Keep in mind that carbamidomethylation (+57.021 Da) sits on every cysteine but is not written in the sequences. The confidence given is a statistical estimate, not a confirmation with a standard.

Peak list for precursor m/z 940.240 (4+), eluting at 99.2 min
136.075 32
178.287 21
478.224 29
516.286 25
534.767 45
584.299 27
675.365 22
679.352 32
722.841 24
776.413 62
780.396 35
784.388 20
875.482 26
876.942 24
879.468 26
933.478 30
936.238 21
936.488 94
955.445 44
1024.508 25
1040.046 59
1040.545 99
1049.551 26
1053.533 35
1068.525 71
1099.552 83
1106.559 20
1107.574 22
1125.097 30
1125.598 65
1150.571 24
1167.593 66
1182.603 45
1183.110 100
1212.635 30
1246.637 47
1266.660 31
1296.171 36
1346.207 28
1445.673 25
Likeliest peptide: QLNHFWEIVVQDGITLITKEEASGSSVTAEEAKK (highly likely, 90%)
Elemental formula: C166H265N43O56
Monoisotopic mass: 3756.9210 Da
Explained intensity: 61%
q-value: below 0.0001
Protein match: X-ray repair cross-complementing protein 5 (XRCC5, P13010)
Residues: 670-703
Organism: Homo sapiens
Precursor neutral mass: 3756.931 Da
Residues whose order the peaks leave open: Q1-E7, G13-I14, T15-S23, A29-K34
Peak identities: 478.22: b7++, 534.77: b8++, 584.30: b9++, 675.37: y6, 776.41: y7, 875.48: y8, 955.45: b7, 1040.05: y20++, 1040.55: y20++ isotope, 1049.55: y10, 1068.53: b8, 1106.56: y11, 1125.10: y22++, 1125.60: y22++ isotope, 1150.57: b9-NH3, 1167.59: b9, 1182.60: y23++, 1183.11: y23++ isotope, 1246.64: y24++, 1266.66: b10, 1296.17: y25++

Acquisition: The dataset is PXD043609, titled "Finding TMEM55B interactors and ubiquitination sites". The sample originates from Homo sapiens. The sample: strain: U2OS; material: cells; genotype: overexpression of TMEM55B-GFP; extract: GFP immunoprecipitation, gel bands. Digestion enzyme: trypsin. How were the spectra acquired? On Orbitrap Fusion Lumos, using HCD.